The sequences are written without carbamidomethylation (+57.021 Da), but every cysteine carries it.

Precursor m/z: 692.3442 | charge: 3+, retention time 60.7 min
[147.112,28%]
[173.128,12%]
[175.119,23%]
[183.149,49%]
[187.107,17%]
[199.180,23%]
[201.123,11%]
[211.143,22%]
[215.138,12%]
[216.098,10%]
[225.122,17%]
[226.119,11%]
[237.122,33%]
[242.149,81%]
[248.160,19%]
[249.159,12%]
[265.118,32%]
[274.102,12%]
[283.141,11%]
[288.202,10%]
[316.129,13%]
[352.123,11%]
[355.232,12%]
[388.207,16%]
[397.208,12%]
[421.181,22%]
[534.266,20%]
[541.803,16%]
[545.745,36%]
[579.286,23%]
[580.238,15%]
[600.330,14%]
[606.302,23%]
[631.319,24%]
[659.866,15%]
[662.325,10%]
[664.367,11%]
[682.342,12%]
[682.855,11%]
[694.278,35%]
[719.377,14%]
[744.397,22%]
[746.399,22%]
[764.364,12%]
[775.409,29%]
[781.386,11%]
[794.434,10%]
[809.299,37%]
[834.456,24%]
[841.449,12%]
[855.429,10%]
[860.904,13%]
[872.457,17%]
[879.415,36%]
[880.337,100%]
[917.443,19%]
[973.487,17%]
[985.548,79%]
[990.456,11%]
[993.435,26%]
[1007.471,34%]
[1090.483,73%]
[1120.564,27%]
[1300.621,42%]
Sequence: IQLPDHAPLPIADNGCDTK
ID confidence: almost certain
Alternatives: none found
Modified residues: only the fixed ones | Monoisotopic mass: 2074.0153 Da | Matched intensity: 57% | Bonds covered: 12 of 18 | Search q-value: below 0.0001
Interpreted peaks: y1+ = 147.112, int. LP-CO = 183.149, int. LP = 211.143, b2-NH3+ = 225.122, b2+ = 242.149, y2+ = 248.160, b3+ = 355.232, b7++ = 388.207, int. PIAD = 397.208, int. PDHA = 421.181, b10++ = 541.803, y10++ = 545.745, y5+ = 580.238, int. PDHAPL = 631.319, b13-NH3++ = 682.855, y6+ = 694.278, b7+ = 775.409, y7+ = 809.299, b8-NH3+ = 855.429, y16++ = 860.904, b8+ = 872.457, y8+ = 880.337, y17++ = 917.443, b9+ = 985.548, y9+ = 993.435, y10+ = 1090.483, y12+ = 1300.621
Looks chimeric with: TYIQCIASICR (2+), giving y1+ = 175.119, b2+ = 265.118, y5+ = 606.302, y7+ = 879.415, y8+ = 1007.471, y9+ = 1120.564

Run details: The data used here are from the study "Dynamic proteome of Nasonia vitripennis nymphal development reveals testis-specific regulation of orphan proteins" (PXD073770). Organism of origin: Nasonia vitripennis. The protease here was trypsin. Recorded on Q Exactive HF.